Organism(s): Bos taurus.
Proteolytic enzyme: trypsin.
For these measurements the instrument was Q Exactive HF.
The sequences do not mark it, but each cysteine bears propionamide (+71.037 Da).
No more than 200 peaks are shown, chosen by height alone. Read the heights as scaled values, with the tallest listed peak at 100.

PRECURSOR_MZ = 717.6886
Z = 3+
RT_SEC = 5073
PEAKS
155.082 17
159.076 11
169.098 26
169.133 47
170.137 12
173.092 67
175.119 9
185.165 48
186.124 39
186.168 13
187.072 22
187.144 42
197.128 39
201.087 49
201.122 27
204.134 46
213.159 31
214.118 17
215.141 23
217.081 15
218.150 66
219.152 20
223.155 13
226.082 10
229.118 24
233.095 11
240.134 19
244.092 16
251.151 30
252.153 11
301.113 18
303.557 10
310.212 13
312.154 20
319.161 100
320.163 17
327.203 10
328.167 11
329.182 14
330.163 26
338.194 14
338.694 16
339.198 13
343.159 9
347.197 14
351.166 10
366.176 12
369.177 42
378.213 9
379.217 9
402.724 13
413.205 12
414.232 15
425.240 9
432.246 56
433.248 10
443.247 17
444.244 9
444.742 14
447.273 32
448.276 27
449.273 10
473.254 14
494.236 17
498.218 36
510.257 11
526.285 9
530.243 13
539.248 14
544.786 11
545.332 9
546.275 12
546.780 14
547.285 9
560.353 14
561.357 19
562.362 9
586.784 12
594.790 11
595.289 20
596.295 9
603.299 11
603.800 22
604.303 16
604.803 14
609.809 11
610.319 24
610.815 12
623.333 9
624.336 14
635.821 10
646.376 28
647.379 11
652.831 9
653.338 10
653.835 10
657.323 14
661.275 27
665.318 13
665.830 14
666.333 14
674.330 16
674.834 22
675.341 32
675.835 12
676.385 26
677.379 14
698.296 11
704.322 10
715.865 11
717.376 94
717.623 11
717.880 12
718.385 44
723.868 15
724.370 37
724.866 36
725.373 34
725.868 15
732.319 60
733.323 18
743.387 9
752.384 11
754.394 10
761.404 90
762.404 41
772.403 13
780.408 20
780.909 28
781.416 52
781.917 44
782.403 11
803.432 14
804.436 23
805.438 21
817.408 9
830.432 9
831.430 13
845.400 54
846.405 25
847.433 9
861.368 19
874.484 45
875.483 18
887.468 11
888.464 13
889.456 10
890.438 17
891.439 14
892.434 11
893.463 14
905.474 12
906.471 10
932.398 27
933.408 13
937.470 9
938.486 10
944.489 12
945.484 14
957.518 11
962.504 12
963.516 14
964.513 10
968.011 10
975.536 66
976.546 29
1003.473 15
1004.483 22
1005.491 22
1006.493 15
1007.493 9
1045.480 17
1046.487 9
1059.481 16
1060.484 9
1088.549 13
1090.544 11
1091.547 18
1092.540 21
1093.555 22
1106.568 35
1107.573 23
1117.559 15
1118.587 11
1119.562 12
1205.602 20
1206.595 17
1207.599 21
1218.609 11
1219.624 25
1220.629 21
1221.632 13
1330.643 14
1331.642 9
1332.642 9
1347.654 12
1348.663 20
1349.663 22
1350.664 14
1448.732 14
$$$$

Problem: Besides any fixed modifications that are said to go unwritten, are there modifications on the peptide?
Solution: Affirmative: deamidation on N18.

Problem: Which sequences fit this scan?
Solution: AEPAAEEYALMTIDTIIN(deam)GK
Match probability: 99%

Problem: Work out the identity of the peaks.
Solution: a2 = 173.092, y2-H2O = 186.124, b2 = 201.087, y2 = 204.134, int(PAA) = 240.134, y3 = 319.161, y3 isotope = 320.163, b4-H2O = 351.166, b4 = 369.177, y4-H2O = 414.232, y4 = 432.246, y4 isotope = 433.248, int(IDTI) = 443.247, int(PAAEE) = 498.218, y10-H2O^2 = 544.786, y5 = 545.332, y6 = 646.376, y6 isotope = 647.379, b7 = 698.296, y7-H2O = 743.387, y7 = 761.404, y7 isotope = 762.404, b8 = 861.368, y8 = 874.484, y8 isotope = 875.483, b9 = 932.398, b9 isotope = 933.408, y9-H2O = 957.518, y9 = 975.536, y9 isotope = 976.546, b10 = 1045.480, b10 isotope = 1046.487, y10 = 1106.568, y10 isotope = 1107.573

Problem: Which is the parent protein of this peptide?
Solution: Glutamate--cysteine ligase (GCLC, A0A3Q1MN33), residues 515 to 534.